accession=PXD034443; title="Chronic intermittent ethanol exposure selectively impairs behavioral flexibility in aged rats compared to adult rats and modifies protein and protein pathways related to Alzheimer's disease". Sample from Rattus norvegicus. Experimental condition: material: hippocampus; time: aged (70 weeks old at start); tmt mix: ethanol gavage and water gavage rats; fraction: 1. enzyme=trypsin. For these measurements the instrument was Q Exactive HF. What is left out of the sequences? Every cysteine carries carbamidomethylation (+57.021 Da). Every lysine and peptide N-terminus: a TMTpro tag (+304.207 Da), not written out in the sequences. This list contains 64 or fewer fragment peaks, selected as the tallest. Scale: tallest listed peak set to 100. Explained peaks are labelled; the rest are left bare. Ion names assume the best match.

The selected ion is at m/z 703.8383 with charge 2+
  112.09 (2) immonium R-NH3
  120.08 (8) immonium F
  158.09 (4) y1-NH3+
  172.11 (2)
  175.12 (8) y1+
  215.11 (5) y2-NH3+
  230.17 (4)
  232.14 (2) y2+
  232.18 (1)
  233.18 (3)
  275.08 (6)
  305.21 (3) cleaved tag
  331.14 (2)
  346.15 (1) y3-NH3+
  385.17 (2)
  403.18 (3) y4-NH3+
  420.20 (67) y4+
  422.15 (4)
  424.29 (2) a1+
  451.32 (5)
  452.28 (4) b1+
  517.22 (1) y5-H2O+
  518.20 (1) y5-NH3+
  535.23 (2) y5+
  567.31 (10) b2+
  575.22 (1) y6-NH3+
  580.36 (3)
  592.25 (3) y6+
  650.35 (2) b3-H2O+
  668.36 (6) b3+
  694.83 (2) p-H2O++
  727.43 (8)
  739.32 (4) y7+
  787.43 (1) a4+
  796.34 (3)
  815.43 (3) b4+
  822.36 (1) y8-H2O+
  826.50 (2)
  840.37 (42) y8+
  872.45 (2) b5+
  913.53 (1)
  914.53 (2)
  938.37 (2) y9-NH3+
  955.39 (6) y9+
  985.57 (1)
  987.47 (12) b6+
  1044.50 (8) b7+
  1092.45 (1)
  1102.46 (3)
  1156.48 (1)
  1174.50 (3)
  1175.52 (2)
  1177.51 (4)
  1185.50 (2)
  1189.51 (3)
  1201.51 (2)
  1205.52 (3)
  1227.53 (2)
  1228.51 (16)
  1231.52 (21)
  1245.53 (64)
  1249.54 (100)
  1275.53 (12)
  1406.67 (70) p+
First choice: FDTFGDGMGR
Confidence in the match: confident, 99%
Mods: only the fixed ones
Chemical formula: C55[13C]7H92N14[15N]2O19S
Calculated monoisotopic mass: 1405.6621 Da
Precursor mass error: -0.0 ppm
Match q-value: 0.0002
Species: Rattus norvegicus
Precursor neutral mass: 1405.662 Da